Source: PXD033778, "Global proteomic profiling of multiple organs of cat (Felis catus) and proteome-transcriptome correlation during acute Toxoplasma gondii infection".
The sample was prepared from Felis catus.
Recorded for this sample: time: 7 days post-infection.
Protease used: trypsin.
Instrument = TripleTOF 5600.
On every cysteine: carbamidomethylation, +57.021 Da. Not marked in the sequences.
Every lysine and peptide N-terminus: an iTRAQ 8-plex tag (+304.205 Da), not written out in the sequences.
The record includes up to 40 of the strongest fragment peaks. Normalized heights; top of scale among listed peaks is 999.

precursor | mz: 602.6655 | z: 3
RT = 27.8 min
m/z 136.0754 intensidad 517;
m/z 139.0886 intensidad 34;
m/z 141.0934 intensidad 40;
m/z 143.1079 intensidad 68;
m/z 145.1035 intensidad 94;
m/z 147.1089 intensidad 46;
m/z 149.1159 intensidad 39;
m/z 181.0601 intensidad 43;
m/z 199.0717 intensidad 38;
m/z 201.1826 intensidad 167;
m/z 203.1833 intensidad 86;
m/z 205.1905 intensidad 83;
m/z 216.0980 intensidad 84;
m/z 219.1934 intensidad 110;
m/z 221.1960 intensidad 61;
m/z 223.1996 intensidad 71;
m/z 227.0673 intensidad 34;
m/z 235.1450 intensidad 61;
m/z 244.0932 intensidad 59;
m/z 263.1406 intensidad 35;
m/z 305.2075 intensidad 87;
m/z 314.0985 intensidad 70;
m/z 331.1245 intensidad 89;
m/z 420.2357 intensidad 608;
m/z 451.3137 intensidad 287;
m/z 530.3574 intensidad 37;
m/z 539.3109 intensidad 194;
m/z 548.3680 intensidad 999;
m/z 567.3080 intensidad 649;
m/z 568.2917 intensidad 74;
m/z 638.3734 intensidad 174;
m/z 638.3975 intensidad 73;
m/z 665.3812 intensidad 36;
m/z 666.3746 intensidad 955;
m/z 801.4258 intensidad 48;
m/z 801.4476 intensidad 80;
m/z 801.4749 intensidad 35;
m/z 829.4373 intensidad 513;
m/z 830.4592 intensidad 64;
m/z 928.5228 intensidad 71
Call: DFVYVSQDPK - 99%
Modified residues: only the fixed ones | Theoretical neutral mass: 1804.9821 Da | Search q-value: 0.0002 | Source protein: Trifunctional enzyme subunit beta, mitochondrial (HADHB, A0ABI7XL76) | Protein's organism: Felis catus | Precursor neutral mass: 1804.975 Da | Residues whose order the peaks leave open: S6-D8
Fragment assignments: 136.0754 is imm(Y), 216.0980 is internal SQ, 235.1450 is internal VY-CO, 244.0932 is internal QD, 263.1406 is internal VY, 331.1245 is internal SQD, 420.2357 is b1, 451.3137 is y1, 530.3574 is y2-H2O, 539.3109 is a2, 548.3680 is y2, 567.3080 is b2, 638.3734 is a3, 666.3746 is b3, 801.4476 is a4, 829.4373 is b4, 928.5228 is b5